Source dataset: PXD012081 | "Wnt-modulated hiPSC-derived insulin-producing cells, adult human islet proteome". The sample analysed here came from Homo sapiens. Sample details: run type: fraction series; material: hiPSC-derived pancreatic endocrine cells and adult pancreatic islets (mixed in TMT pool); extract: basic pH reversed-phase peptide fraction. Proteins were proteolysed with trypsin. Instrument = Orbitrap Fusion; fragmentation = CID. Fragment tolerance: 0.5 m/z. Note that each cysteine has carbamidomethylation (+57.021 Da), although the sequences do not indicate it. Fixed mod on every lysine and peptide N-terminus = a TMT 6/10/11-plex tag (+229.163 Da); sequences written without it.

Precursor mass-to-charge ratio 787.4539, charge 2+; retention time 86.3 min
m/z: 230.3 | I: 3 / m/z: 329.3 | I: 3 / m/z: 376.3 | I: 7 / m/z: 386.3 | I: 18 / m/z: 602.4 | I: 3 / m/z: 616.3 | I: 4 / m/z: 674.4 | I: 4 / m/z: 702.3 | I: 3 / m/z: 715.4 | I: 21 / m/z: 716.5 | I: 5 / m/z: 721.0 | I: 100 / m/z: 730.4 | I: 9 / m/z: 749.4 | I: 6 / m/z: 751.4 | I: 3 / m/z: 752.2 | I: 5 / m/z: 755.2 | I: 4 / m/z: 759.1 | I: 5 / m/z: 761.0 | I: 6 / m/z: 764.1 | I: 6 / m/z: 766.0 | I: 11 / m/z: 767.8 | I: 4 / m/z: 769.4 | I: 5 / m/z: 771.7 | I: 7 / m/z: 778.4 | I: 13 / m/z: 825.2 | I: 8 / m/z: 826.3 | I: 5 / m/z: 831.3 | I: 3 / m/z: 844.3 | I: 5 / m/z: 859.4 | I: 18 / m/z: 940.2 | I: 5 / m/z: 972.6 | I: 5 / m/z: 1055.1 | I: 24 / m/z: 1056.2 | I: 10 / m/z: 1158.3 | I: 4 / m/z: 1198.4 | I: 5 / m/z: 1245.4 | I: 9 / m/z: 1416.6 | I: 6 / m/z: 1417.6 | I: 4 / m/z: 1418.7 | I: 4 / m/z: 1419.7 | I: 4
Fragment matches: 376.3 is y1+ | 715.4 is y4+ | 844.3 is y5+ | 972.6 is y6+ | 1245.4 is y8+ | 329.3 is b1+ | 602.4 is b3+ | 730.4 is b4+ | 859.4 is b5+ | 702.3 is a4+ | 778.4 is precursor-H2O++ | 716.5 is y4+ isotope
Peptide: VSWQEPLEK
Confidence: 99%
Chemical formula: C67[13C]8H118N14[15N]2O20; Error: +1.0 ppm; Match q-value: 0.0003; Order not shown by the fragments: S2-W3, P6-E8